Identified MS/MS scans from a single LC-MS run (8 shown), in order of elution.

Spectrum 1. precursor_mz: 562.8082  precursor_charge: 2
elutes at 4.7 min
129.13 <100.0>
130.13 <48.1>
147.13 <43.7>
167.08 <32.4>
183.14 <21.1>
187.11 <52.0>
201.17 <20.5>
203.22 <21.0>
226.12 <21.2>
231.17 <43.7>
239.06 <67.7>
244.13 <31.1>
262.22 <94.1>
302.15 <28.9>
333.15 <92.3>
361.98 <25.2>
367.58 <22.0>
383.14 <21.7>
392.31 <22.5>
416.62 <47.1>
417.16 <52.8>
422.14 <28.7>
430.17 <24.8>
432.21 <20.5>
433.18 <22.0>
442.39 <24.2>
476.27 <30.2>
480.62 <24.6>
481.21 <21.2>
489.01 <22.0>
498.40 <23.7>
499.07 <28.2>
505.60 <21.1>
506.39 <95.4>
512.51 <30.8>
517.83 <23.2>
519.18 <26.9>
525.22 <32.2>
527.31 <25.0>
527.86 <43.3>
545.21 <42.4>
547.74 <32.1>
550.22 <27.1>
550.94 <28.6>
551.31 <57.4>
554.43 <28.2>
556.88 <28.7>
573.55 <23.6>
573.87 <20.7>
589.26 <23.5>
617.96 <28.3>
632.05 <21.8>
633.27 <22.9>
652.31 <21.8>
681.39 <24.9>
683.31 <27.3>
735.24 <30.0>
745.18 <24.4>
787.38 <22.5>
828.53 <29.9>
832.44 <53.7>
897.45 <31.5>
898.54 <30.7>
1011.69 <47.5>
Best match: INDKEHQLK
Estimated confidence: 0.90
Annotation:
m/z 129.13: y1-H2O
m/z 147.13: y1
m/z 506.39: y8^2
m/z 525.22: y4
m/z 897.45: y7
m/z 1011.69: y8

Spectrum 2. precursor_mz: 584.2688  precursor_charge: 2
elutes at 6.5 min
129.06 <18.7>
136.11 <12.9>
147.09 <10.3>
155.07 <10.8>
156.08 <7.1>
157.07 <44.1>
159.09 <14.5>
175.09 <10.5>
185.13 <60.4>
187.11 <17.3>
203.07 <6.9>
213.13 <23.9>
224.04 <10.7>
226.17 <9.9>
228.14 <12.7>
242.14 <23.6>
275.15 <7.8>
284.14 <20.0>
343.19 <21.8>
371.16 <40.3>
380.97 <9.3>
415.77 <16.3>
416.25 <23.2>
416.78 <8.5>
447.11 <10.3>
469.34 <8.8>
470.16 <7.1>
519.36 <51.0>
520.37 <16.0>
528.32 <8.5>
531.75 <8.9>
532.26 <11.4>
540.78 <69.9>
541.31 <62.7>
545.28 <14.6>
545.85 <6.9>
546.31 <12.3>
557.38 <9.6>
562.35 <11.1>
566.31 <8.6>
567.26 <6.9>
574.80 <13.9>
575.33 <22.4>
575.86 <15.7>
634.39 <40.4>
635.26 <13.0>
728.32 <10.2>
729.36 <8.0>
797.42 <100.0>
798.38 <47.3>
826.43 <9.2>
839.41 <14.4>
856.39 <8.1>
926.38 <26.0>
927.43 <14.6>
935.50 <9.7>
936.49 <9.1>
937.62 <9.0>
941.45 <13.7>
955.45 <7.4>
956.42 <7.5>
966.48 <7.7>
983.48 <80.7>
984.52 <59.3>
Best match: SPGEYDGSTVR
Estimated confidence: 0.99
Annotation:
m/z 136.11: imm Y
m/z 157.07: a2
m/z 175.09: y1
m/z 185.13: b2
m/z 242.14: b3
m/z 343.19: a4
m/z 371.16: b4
m/z 519.36: y5
m/z 520.37: y5+i
m/z 540.78: y10^2
m/z 575.33: parent-H2O^2
m/z 634.39: y6
m/z 635.26: y6+i
m/z 797.42: y7
m/z 798.38: y7+i
m/z 926.38: y8
m/z 927.43: y8+i
m/z 966.48: y9-NH3
m/z 983.48: y9
m/z 984.52: y9+i

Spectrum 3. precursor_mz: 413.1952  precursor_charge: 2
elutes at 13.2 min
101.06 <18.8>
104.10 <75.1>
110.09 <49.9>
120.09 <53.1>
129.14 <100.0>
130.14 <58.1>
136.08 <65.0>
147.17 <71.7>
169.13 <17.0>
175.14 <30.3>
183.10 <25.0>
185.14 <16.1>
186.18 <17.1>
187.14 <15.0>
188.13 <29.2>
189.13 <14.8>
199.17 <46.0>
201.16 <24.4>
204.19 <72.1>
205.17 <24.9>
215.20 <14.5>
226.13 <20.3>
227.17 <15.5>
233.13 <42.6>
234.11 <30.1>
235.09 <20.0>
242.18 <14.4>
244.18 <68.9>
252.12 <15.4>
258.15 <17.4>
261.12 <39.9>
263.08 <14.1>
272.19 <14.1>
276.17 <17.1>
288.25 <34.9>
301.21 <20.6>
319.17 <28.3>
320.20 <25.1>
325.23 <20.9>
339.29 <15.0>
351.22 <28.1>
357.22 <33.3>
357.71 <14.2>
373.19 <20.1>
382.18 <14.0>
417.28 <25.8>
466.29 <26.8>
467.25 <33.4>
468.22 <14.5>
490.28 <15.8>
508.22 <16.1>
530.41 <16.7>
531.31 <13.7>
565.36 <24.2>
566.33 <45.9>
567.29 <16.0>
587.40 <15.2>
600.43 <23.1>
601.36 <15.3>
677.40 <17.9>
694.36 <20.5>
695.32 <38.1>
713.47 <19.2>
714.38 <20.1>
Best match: MEVFDGK
Estimated confidence: 0.99
Annotation:
m/z 120.09: imm F
m/z 129.14: y1-H2O
m/z 147.17: y1
m/z 186.18: y2-H2O
m/z 204.19: y2
m/z 233.13: a2
m/z 261.12: b2
m/z 301.21: y3-H2O
m/z 319.17: y3
m/z 466.29: y4
m/z 565.36: y5
m/z 677.40: y6-NH3
m/z 694.36: y6

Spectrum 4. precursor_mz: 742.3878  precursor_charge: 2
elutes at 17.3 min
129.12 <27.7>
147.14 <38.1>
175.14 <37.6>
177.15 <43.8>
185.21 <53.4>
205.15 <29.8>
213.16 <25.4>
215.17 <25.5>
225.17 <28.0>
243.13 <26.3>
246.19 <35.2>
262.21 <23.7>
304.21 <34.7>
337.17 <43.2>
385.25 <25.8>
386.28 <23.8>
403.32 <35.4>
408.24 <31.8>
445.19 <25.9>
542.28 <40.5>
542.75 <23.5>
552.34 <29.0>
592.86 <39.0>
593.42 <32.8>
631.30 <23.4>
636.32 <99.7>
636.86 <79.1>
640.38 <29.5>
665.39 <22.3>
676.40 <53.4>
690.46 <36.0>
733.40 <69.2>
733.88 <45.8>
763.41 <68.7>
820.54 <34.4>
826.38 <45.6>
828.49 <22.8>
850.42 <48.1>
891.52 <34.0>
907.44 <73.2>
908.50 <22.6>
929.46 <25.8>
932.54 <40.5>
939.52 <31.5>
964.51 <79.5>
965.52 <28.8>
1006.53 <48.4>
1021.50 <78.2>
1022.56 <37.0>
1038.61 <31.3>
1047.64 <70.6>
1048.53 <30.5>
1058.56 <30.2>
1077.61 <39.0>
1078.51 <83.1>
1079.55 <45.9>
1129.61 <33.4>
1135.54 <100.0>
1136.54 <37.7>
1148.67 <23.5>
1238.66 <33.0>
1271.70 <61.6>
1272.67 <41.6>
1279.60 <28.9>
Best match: IVSHDLEISDEVK
Estimated confidence: 0.99
Annotation:
m/z 129.12: y1-H2O
m/z 147.14: y1
m/z 185.21: a2
m/z 213.16: b2
m/z 246.19: y2
m/z 552.34: b5
m/z 592.86: y10^2
m/z 636.32: y11^2
m/z 665.39: b6
m/z 690.46: y6
m/z 733.40: parent-H2O^2
m/z 907.44: b8
m/z 908.50: b8+i
m/z 932.54: y8
m/z 1047.64: y9
m/z 1048.53: y9+i
m/z 1238.66: b11
m/z 1271.70: y11
m/z 1272.67: y11+i

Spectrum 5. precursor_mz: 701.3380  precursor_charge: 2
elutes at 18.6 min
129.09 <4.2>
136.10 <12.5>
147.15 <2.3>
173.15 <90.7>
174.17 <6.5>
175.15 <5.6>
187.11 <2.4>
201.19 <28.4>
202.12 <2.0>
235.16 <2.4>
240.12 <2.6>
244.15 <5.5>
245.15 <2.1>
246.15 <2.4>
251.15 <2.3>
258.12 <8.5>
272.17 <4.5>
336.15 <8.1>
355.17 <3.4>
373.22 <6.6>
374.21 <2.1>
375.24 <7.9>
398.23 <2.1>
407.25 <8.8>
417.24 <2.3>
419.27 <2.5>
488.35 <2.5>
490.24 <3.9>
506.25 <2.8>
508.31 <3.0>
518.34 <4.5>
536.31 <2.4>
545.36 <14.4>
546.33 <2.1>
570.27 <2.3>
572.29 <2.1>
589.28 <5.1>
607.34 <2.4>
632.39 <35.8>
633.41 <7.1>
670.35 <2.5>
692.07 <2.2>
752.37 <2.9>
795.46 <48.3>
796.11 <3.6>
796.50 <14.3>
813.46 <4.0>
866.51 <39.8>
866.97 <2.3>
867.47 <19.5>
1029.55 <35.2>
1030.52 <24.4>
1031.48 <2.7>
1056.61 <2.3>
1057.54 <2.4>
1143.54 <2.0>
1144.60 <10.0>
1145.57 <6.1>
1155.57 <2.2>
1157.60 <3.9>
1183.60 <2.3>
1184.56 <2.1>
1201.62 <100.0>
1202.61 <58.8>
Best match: TVGDYAYSGIAER
Estimated confidence: 0.99
Annotation:
m/z 136.10: imm Y
m/z 173.15: a2
m/z 175.15: y1
m/z 201.19: b2
m/z 240.12: b3-H2O
m/z 258.12: b3
m/z 355.17: b4-H2O
m/z 373.22: b4
m/z 374.21: b4+i
m/z 375.24: y3
m/z 398.23: y7^2
m/z 488.35: y4
m/z 508.31: a5
m/z 518.34: b5-H2O
m/z 536.31: b5
m/z 545.36: y5
m/z 546.33: y5+i
m/z 589.28: b6-H2O
m/z 607.34: b6
m/z 632.39: y6
m/z 633.41: y6+i
m/z 752.37: b7-H2O
m/z 795.46: y7
m/z 866.51: y8
m/z 1029.55: y9
m/z 1030.52: y9+i
m/z 1144.60: y10
m/z 1145.57: y10+i
m/z 1183.60: y11-H2O
m/z 1201.62: y11
m/z 1202.61: y11+i

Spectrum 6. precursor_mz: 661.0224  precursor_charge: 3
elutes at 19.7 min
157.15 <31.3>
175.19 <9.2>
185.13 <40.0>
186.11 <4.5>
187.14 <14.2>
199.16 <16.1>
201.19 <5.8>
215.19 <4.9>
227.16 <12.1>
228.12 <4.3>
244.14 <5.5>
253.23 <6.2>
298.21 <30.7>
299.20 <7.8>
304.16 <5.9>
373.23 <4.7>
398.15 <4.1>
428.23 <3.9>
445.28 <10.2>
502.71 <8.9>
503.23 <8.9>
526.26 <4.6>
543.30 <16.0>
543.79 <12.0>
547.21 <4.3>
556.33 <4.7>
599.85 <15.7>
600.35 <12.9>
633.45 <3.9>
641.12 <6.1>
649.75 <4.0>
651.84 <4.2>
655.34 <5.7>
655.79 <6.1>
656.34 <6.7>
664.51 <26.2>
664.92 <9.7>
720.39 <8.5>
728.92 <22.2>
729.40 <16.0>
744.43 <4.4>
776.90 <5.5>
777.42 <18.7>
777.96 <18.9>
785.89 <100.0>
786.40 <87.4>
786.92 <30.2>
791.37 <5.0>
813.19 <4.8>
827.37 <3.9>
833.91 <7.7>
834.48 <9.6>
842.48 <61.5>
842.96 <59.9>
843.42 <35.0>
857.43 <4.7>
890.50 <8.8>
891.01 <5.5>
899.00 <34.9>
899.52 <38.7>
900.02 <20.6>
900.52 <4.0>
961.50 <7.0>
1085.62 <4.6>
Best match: ALLINEELPNGEKDNRR
Estimated confidence: 0.99
Annotation:
m/z 157.15: a2 or y1-H2O
m/z 175.19: y1
m/z 185.13: b2
m/z 298.21: b3
m/z 428.23: y3-NH3
m/z 445.28: y3
m/z 543.30: y9^2 or y4-NH3
m/z 599.85: y10^2 or y15^3
m/z 664.51: y11^2
m/z 728.92: y12^2
m/z 785.89: y13^2
m/z 842.48: y14^2
m/z 857.43: y7-NH3
m/z 899.00: y15^2
m/z 1085.62: y9

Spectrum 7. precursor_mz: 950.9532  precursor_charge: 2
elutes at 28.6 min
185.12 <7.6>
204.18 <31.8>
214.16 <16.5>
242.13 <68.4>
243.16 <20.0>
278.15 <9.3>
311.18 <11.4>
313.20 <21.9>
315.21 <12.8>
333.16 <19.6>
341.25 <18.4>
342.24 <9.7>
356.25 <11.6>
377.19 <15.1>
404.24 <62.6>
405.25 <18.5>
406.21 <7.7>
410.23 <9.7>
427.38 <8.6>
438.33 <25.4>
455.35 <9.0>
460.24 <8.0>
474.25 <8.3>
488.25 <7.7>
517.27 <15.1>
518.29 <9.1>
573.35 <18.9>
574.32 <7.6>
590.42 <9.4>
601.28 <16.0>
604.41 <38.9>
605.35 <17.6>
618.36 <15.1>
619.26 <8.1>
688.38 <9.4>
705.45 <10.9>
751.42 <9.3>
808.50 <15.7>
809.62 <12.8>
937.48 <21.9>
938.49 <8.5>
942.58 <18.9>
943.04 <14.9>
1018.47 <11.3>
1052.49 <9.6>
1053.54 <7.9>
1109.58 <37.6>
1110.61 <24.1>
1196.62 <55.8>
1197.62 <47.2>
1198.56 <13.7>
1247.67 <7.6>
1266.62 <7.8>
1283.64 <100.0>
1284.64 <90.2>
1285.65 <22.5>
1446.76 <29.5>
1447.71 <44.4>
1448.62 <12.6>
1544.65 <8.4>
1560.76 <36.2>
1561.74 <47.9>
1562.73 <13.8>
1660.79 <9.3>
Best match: AGIVNYSSGDEGFSIAEGK
Estimated confidence: 0.99
Annotation:
m/z 204.18: y2
m/z 214.16: a3
m/z 242.13: b3
m/z 313.20: a4
m/z 315.21: y3-H2O
m/z 333.16: y3
m/z 341.25: b4
m/z 404.24: y4
m/z 405.25: y4+i
m/z 427.38: a5
m/z 438.33: b5-NH3
m/z 455.35: b5
m/z 460.24: y9-H2O^2
m/z 517.27: y5
m/z 590.42: a6
m/z 601.28: b6-NH3
m/z 604.41: y6
m/z 605.35: y6+i
m/z 618.36: b6
m/z 619.26: b6+i
m/z 688.38: b7-NH3
m/z 705.45: b7
m/z 751.42: y7
m/z 808.50: y8
m/z 937.48: y9
m/z 938.49: y9+i
m/z 1052.49: y10
m/z 1053.54: y10+i
m/z 1109.58: y11
m/z 1110.61: y11+i
m/z 1196.62: y12
m/z 1197.62: y12+i
m/z 1266.62: y13-NH3
m/z 1283.64: y13
m/z 1284.64: y13+i
m/z 1446.76: y14
m/z 1560.76: y15

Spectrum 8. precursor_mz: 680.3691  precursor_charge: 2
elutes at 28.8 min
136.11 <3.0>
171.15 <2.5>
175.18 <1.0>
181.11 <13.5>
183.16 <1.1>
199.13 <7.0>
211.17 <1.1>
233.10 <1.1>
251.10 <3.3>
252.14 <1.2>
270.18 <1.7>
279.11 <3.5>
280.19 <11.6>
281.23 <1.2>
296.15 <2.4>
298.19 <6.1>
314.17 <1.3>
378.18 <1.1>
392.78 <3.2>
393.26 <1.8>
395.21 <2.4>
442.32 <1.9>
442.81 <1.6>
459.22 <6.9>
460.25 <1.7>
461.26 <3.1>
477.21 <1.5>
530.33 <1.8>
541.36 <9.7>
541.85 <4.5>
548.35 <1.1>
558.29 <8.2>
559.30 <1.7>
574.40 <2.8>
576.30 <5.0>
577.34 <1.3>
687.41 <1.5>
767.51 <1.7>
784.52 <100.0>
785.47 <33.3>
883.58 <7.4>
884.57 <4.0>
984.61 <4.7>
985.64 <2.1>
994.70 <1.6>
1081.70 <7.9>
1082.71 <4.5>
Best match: YDPTVPLLTGQR
Estimated confidence: 0.99
Annotation:
m/z 175.18: y1
m/z 251.10: a2
m/z 279.11: b2
m/z 392.78: y7^2
m/z 459.22: b4-H2O
m/z 460.25: b4-H2O+i
m/z 461.26: y4
m/z 541.36: y10^2
m/z 558.29: b5-H2O
m/z 559.30: b5-H2O+i
m/z 574.40: y5
m/z 576.30: b5
m/z 577.34: b5+i
m/z 784.52: y7
m/z 785.47: y7+i
m/z 883.58: y8
m/z 884.57: y8+i
m/z 984.61: y9
m/z 985.64: y9+i
m/z 1081.70: y10
m/z 1082.71: y10+i

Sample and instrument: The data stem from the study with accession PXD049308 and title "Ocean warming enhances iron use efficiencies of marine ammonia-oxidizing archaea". Organism: Nitrosopumilus maritimus SCM1. Sample details: strain: SCM1; material: whole cells; medium: trace metal clean medium with 1 mM ammonia. Protein cleavage by trypsin. Measured on Orbitrap Fusion. Expect fragment mass errors of up to 0.5 m/z.